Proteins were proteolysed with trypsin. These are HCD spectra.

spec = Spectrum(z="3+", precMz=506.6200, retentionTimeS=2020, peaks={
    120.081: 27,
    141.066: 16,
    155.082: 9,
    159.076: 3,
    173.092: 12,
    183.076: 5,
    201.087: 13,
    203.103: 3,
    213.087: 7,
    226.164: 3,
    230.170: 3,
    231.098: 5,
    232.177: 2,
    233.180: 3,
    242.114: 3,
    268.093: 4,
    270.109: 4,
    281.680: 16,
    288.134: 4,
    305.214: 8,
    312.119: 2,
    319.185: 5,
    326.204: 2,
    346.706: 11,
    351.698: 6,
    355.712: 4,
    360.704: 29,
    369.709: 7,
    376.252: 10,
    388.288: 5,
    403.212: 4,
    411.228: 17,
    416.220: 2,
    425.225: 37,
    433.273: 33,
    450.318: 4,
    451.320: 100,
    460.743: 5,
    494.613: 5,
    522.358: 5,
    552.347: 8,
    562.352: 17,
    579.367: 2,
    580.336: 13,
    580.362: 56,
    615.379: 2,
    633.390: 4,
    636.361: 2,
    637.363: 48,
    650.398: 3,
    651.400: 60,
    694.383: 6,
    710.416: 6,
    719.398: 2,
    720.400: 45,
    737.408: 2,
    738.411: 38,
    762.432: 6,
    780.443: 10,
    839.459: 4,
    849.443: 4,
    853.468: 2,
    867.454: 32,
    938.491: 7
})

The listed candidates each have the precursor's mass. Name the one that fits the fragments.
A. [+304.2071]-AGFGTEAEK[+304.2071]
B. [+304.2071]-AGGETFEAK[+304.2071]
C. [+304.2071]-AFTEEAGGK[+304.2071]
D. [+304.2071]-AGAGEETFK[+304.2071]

Candidate A. The b and y ion matches total 13 for A, 8 for B, 3 for C and 4 for D.

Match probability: 99%
Ion assignments:
451.320,y1
226.164,y1 2+
580.362,y2
651.400,y3
326.204,y3 2+
780.443,y4
376.252,b1
433.273,b2
580.336,b3
637.363,b4
738.411,b5
867.454,b6
938.491,b7
562.352,y2-H2O
281.680,y2-H2O 2+
633.390,y3-H2O
762.432,y4-H2O
720.400,b5-H2O
849.443,b6-H2O
552.347,a3
710.416,a5
839.459,a6
141.066,int. GT-H2O
159.076,int. GT
173.092,int. EA-CO
183.076,int. EA-H2O
201.087,int. EA
203.103,int. TE-CO
213.087,int. TE-H2O
231.098,int. TE
120.081,immonium F
305.214,cleaved tag